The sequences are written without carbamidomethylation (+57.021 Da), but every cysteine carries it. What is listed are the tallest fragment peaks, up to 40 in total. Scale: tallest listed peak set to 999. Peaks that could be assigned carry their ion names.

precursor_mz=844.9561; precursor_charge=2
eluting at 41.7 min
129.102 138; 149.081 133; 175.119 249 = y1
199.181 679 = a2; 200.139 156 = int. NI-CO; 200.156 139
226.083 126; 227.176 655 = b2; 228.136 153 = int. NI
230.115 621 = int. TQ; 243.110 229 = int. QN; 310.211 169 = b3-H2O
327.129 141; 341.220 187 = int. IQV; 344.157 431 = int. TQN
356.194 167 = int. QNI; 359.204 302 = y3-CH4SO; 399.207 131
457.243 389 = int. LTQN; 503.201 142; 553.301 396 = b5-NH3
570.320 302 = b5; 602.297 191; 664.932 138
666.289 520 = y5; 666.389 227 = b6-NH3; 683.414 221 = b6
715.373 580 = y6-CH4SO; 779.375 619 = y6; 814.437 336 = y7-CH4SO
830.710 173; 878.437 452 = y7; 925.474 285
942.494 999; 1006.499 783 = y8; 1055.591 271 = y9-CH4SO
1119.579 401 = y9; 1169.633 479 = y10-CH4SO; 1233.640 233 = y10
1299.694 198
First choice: ILTQNIQVIQDTM(ox)R, probability 0.99
Modifications: oxidation on M13; Chemical formula: C71H125N21O24S; Explained intensity: 78%; Bond coverage: 8 of 13

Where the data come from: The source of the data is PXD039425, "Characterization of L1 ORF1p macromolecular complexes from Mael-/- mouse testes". Sampled organism(s): Mus musculus. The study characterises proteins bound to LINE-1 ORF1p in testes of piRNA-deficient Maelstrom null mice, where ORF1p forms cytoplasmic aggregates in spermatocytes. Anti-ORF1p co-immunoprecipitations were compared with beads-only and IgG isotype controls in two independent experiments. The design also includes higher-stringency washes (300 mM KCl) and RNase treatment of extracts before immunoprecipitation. The sample: strain: C57BL/6; material: testis extract; genotype: Mael knockout; time: 3 months of age; treatment: anti-ORF1p immunoprecipitation; extract: 300 mM KCl wash; rnase treatment: none. Peptides were generated by digestion with trypsin. Fragmentation: HCD; instrument: Q Exactive.